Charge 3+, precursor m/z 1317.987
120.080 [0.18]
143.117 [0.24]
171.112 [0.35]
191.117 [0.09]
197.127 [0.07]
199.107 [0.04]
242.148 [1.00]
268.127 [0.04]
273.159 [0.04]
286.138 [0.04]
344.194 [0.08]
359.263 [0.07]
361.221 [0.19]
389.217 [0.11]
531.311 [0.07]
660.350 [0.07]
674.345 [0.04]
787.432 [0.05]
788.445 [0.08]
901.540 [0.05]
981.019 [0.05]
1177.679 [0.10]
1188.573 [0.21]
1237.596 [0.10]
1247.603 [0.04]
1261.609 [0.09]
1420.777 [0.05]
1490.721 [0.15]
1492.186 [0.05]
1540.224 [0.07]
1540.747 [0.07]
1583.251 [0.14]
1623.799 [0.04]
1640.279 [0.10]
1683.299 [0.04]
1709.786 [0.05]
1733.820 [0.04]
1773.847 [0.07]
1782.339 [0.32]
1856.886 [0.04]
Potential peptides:
#1 GIAFPTSISVNNC[Carbamidomethyl]VC[Carbamidomethyl]HFSPLKSDQDYILKEGDLVK (0.90)
Modifications: carbamidomethylation on C13 and carbamidomethylation on C15 | Formula: C175H275N45O55S2 | Matched intensity: 75% | Protein: Proliferation-associated protein 2G4 (PA2G4, Q9UQ80) | Neutral mass: 3950.939 Da | Residues the ladder does not order: G1-I2, S9-S18, P19-D23, Q24-D25, Y26-I27, G31-D32, L33-K35
Identified fragments:
- imm. F, 120.080
- a2, 143.117
- b2, 171.112
- PT internal, 199.107
- b3, 242.148
- PTS-H2O internal, 268.127
- PTS internal, 286.138
- y3, 359.263
- a4, 361.221
- b4, 389.217
- y5, 531.311
- y6, 660.350
- b7, 674.345
- b8, 787.432
- y7, 788.445
- y8, 901.540
- y17^2, 981.019
- y10, 1177.679
- y21-H2O^2, 1237.596
- y12, 1420.777
- y27^2, 1583.251
- y29^2, 1683.299
- y30^2, 1733.820
- y31-NH3^2, 1773.847
- y31^2, 1782.339

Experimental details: The material is from Homo sapiens. Sample conditions: extract: whole proteome; method: triplex SILAC (light/medium/heavy), basic reversed-phase fractionation, Q Exactive; silac mix: light lenalidomide 1 uM, medium lenalidomide 10 uM, heavy DMSO; fraction: 22. The sample was digested using trypsin. The fragments were produced by HCD.